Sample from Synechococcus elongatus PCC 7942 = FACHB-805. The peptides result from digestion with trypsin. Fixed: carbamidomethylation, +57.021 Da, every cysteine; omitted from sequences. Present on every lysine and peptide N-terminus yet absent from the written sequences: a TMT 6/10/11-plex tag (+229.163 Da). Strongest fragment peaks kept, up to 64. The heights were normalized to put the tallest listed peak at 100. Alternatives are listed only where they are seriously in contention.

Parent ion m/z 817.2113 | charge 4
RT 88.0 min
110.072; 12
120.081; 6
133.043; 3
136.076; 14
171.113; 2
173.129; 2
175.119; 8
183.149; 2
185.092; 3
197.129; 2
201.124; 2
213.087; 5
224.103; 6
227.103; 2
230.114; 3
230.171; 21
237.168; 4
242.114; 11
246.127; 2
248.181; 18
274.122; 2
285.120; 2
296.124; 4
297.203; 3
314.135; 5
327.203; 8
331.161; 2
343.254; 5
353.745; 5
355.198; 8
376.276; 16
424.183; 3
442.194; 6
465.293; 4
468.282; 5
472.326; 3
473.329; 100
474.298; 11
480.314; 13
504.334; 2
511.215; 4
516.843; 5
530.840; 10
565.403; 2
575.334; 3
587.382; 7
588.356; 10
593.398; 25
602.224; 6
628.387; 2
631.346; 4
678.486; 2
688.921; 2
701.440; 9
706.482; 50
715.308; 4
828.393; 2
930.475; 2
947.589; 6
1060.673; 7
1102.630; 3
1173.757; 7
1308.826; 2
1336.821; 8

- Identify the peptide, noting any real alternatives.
    LHLIPSGILYPDTQCIIGSGTVIDPK | 99%

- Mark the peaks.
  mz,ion
473.329,y2
706.482,b4
593.398,b3
230.171,tag ion
376.276,y1
136.076,imm. Y
480.314,b2
110.072,imm. H
474.298,b7(2+)
242.114,int. PSG
530.840,b8(2+)
588.356,y3
701.440,y4
1336.821,b10
355.198,int. IPSG
1173.757,b9
587.382,b9(2+)
1060.673,b8
224.103,int. PSG-H2O
442.194,int. PDTQ
602.224,int. PDTQC
947.589,b7
353.745,b4(2+)
213.087,int. PD
343.254,b1
468.282,int. PSGIL
314.135,int. PDT
715.308,int. PDTQCI
465.293,b7-H2O(2+)
237.168,y2(2+)
296.124,int. PDT-H2O
631.346,int. PSGILY
297.203,b3(2+)
133.043,imm. C(cam)
1102.630,y9
185.092,int. PS
230.114,int. TQ
565.403,a3
246.127,int. CI-CO
678.486,a4
201.124,int. TV
1308.826,a10
171.113,int. GI
274.122,int. CI
173.129,int. TV-CO

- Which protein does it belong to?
  Adenylosuccinate synthetase (purA, Q31KI0), residues 52 to 77; the same sequence is also encoded elsewhere (other genes: 1).

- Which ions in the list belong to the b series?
  b1, b2, b3, b4, b7, b8, b9 and b10.

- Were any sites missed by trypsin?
  No.